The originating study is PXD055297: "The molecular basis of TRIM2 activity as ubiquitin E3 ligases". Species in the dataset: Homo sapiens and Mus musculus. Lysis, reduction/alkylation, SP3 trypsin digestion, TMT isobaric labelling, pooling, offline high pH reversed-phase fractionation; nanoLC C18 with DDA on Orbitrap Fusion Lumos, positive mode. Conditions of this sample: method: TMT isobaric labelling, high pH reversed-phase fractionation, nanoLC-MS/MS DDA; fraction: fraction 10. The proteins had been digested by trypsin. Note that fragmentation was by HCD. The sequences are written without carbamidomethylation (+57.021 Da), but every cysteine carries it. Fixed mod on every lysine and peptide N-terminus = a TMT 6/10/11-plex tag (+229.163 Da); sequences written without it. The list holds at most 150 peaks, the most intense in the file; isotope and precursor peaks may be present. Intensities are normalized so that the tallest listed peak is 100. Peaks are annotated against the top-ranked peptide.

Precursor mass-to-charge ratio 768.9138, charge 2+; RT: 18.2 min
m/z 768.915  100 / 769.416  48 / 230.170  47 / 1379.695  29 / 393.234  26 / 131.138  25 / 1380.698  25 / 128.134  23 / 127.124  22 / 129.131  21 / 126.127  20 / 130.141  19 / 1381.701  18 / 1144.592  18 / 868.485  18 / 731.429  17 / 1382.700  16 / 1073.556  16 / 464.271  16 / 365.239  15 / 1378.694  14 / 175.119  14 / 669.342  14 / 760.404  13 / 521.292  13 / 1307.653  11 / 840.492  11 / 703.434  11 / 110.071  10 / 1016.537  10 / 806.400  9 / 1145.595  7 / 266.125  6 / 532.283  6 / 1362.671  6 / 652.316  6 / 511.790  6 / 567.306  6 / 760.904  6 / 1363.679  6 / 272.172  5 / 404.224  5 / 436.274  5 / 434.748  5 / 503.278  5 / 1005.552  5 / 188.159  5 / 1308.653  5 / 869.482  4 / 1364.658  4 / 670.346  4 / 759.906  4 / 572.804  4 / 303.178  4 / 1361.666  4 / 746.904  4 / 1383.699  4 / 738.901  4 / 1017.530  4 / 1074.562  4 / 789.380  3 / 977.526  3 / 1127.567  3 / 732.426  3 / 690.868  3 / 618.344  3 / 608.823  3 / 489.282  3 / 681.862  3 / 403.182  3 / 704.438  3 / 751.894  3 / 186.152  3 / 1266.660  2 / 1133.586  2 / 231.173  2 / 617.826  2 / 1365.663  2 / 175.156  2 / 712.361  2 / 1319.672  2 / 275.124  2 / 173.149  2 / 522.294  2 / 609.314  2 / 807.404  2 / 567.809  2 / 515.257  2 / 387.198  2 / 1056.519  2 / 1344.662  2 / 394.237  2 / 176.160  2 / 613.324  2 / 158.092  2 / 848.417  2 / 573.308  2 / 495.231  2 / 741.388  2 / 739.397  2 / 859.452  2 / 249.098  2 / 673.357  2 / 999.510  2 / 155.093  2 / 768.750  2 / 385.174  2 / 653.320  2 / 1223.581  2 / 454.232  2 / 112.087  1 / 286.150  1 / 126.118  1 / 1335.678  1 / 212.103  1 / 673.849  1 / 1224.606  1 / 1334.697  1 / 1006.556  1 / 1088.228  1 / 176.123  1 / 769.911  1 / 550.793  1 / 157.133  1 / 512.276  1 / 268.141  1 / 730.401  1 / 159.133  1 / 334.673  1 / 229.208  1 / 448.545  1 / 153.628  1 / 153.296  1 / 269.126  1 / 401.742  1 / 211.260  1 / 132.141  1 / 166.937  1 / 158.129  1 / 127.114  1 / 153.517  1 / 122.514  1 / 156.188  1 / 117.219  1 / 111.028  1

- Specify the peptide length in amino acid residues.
  It contains 11 residues.

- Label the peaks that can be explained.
  y1+ +R = 175.12, y2+ +Q = 303.18, y3+ +T = 404.22, y4+ +Q = 532.28, y5+ +H = 669.34, y6+ +H = 806.40, y8+ +PL = 1016.54, y9+ +G = 1073.56, y10+ +A = 1144.59, y10++ = 572.80, b1+ +Y = 393.23, b2+ +A = 464.27, b3+ +G = 521.29, b4+ +P = 618.34, b5+ +L = 731.43, b6+ +H = 868.49, b6++ = 434.75, b7+ +H = 1005.55, b7++ = 503.28, b8++ +Q = 567.31, b9++ +T = 617.83, b10++ +Q = 681.86, y1-NH3+ = 158.09, y2-NH3+ = 286.15, y3-NH3+ = 387.20, y4-NH3+ = 515.26, y5-NH3+ = 652.32, y6-NH3+ = 789.38, y8-NH3+ = 999.51, y10-NH3+ = 1127.57, b9-H2O++ = 608.82, b9-NH3++ = 609.31, a1+ = 365.24, a2+ = 436.27, a5+ = 703.43, a6+ = 840.49, parent-H2O++ = 759.91, parent-NH3++ = 760.40, parent++ = 768.92, HQ internal = 266.13, HH internal = 275.12, HHQ internal = 403.18, HQTQ internal = 495.23, PLHHQ internal = 613.32, imm(H) = 110.07, imm(R-NH3) = 112.09, intact tag = 230.17, reporter ion = 126.12, reporter ion = 126.13, reporter ion = 127.12, reporter ion = 128.13, reporter ion = 129.13, reporter ion = 130.14, reporter ion = 131.14, reporter ion iso1 = 132.14, y1+ iso1 = 176.12, intact tag iso1 = 231.17, b1+ iso1 = 394.24, b3+ iso1 = 522.29, b8++ iso1 = 567.81, y10++ iso1 = 573.31, y5-NH3+ iso1 = 653.32, y5+ iso1 = 670.35, a5+ iso1 = 704.44, b5+ iso1 = 732.43, parent-NH3++ iso1 = 760.90, parent++ iso1 = 769.42, parent++ iso2 = 769.91, y6+ iso1 = 807.40, b6+ iso1 = 869.48, b7+ iso1 = 1006.56, y9+ iso1 = 1074.56, y10+ iso1 = 1145.60

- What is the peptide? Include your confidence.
  YAGPLHHQTQR
Posterior probability: 99%